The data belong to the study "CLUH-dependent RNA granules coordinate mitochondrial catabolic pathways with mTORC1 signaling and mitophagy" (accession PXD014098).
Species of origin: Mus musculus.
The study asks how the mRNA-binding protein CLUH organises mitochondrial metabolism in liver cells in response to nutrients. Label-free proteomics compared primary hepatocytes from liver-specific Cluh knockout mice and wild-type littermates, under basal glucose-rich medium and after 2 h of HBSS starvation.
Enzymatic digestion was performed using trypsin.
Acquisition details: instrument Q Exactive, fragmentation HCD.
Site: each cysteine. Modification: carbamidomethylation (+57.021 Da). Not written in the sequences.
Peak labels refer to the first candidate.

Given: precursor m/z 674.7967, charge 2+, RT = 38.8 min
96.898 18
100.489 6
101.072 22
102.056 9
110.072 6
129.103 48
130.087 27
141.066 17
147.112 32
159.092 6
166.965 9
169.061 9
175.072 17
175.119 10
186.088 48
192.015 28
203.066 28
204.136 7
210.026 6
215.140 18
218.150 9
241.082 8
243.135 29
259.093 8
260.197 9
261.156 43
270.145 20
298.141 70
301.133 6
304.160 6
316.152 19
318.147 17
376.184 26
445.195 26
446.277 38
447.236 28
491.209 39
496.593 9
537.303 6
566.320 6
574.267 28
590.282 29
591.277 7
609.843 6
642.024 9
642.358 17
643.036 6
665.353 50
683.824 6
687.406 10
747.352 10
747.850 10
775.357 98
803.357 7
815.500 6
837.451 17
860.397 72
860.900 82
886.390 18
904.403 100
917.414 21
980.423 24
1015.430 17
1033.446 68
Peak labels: 147.112 [y(1) +K], 204.136 [y(2) +G], 261.156 [y(3) +G], 376.184 [y(4) +D], 491.209 [y(5) +D], 590.282 [y(6) +V], 775.357 [y(8) +GQ], 904.403 [y(9) +E], 1033.446 [y(10) +E], 203.066 [b(2) +DS], 316.152 [b(3) +L], 445.195 [b(4) +E], 129.103 [y(1)-H2O], 130.087 [y(1)-NH3], 886.390 [y(9)-H2O], 1015.430 [y(10)-H2O], 298.141 [b(3)-H2O], 175.072 [a(2)], 186.088 [internal GQ], 215.140 [internal LE-CO], 241.082 [internal EE-H2O], 243.135 [internal LE], 259.093 [internal EE], 101.072 [imm. Q], 102.056 [imm. E]
Match: DSLEEGQVDDGGK
Estimated confidence: 99%
Modifications: none
Monoisotopic mass: 1347.5790 Da
Precursor error: -0.1 ppm
Share of listed intensity explained: 56%
Bonds covered: 10 of 12
Protein match: Transmembrane and coiled-coil domains protein 1 (Tmcc1, Q69ZZ6)
Residues: 387-399
Species: Mus musculus
Precursor neutral mass: 1347.579 Da